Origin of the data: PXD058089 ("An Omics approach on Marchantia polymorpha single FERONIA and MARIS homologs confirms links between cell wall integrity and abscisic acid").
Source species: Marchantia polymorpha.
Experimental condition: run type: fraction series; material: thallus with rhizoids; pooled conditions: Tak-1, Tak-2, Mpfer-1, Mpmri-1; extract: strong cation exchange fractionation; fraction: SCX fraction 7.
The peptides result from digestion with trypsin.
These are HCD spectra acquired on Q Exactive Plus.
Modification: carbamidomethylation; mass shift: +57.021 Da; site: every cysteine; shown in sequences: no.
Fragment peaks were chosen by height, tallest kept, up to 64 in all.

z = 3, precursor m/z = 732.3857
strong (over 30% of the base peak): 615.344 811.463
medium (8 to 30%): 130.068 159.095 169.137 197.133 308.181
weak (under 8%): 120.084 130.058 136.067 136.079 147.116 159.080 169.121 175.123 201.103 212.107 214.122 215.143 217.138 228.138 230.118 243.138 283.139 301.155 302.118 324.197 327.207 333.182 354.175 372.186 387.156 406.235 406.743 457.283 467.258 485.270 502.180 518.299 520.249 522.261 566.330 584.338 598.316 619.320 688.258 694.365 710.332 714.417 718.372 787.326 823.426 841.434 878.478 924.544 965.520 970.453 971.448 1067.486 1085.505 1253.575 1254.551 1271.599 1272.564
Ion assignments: 518.299 (y4), 615.344 (y5 +P), 308.181 (y5++), 714.417 (y6 +V), 811.463 (y7 +P), 406.235 (y7++), 924.544 (y8 +I), 301.155 (b4), 372.186 (b5 +A), 485.270 (b6 +L), 584.338 (b7 +V), 841.434 (b9 +QE), 1085.505 (b11 +ED), 1271.599 (b12 +W), 598.316 (y5-NH3), 283.139 (b4-H2O), 354.175 (b5-H2O), 467.258 (b6-H2O), 566.330 (b7-H2O), 823.426 (b9-H2O), 1067.486 (b11-H2O), 1253.575 (b12-H2O), 1254.551 (b12-NH3)
Peptide call: GATAALVQEEDWIPVPTIER (almost certain)
PTMs: none | Monoisotopic mass: 2194.1270 Da | Share of listed intensity explained: 56% | Bonds covered: 11 of 19 | Precursor neutral mass: 2194.135 Da